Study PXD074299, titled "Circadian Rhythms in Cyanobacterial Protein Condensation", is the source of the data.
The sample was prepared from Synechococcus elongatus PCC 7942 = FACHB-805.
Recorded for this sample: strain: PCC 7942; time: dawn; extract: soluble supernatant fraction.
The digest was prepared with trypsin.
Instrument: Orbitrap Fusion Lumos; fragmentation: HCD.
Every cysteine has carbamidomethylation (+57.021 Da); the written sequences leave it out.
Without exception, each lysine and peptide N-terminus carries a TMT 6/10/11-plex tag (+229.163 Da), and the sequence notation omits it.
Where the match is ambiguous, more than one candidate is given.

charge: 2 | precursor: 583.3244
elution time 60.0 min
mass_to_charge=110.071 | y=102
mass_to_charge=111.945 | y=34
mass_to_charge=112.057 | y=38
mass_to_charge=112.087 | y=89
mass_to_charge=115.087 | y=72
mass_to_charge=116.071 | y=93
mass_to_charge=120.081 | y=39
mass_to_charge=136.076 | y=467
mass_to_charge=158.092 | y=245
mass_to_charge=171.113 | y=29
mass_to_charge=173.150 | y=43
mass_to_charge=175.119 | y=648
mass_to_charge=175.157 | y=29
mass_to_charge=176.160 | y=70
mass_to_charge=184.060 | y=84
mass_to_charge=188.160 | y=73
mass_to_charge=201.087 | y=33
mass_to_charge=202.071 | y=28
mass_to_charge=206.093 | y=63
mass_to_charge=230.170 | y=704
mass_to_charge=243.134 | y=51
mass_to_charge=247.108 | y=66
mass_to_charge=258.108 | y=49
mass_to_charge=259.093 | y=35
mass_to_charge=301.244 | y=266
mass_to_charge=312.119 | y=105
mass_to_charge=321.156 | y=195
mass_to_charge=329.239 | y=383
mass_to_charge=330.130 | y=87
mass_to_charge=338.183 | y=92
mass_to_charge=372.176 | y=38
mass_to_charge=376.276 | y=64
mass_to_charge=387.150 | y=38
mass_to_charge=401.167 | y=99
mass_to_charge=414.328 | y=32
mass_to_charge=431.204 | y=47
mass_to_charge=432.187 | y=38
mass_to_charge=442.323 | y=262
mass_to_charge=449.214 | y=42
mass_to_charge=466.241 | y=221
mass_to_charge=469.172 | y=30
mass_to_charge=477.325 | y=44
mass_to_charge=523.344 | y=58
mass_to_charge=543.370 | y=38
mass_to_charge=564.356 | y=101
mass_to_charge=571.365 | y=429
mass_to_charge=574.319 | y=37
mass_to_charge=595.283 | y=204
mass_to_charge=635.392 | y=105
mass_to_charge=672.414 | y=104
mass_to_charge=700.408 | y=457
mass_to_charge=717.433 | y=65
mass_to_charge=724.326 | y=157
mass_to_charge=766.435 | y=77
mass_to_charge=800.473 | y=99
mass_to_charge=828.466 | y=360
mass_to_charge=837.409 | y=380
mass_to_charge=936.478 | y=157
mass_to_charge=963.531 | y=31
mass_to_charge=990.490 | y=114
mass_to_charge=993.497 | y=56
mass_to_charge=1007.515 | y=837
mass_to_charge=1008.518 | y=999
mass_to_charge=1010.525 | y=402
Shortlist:
1) VIEEQYR (almost certain, 99%)
PTMs: only the fixed ones
Molecular formula: C49[13C]4H85N12[15N]O16
Calculated mass: 1164.6342 Da
Error: +0.1 ppm
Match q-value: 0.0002
Peak annotations: 175.119 [y_1 +R], 338.183 [y_2 +Y], 466.241 [y_3 +Q], 595.283 [y_4 +E], 724.326 [y_5 +E], 837.409 [y_6 +I], 329.239 [b_1 +V], 442.323 [b_2 +I], 571.365 [b_3 +E], 700.408 [b_4 +E], 828.466 [b_5 +Q], 158.092 [y_1-NH3], 321.156 [y_2-NH3], 449.214 [y_3-NH3], 301.244 [a_1], 414.328 [a_2], 543.370 [a_3], 672.414 [a_4], 800.473 [a_5], 574.319 [precursor-H2O²⁺], 243.134 [IE internal], 258.108 [EQ internal], 259.093 [EE internal], 372.176 [IEE internal], 387.150 [EEQ internal], 112.087 [imm. R-NH3], 136.076 [imm. Y], 230.170 [whole tag]